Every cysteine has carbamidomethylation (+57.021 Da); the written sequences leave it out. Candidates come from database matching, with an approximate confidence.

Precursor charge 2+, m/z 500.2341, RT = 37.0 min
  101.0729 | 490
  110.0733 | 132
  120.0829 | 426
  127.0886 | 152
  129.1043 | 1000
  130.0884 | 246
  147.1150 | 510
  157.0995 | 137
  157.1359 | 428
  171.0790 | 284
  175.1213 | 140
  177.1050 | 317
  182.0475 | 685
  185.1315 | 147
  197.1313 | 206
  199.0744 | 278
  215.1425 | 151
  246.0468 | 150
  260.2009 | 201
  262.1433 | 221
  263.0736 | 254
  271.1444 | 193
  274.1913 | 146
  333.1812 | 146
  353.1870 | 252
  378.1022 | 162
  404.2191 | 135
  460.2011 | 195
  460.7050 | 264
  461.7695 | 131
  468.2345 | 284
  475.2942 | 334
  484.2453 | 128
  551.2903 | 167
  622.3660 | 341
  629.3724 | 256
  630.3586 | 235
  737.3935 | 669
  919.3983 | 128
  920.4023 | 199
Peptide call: DM[Oxidation]DFSQLK 0.99
Modified residues: oxidation on M2; Elemental formula: C42H66N10O16S; Theoretical neutral mass: 998.4379 Da; Share of listed intensity explained: 48%; Bonds covered: 5 of 7; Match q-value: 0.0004; Taxon: Brochothrix thermosphacta; Neutral mass: 998.454 Da; Stretches of unproven order: D1-M2, S5-Q6
Fragment assignments: 129.1043 is y1-H2O, 737.3935 is y6, 147.1150 is y1, 101.0729 is imm. Q, 120.0829 is imm. F, 622.3660 is y5, 475.2942 is y4, 468.2345 is parent-CH4SO²⁺, 199.0744 is b2-CH4SO, 263.0736 is b2, 130.0884 is y1-NH3, 260.2009 is y2, 378.1022 is b3

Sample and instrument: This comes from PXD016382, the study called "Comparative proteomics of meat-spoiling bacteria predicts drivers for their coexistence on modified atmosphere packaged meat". Sample conditions: material: bacterial cells; medium: meat simulation medium; time: exponential growth phase. Protease for the digest: trypsin. Mass spectrometer Q Exactive HF-X, fragmentation HCD.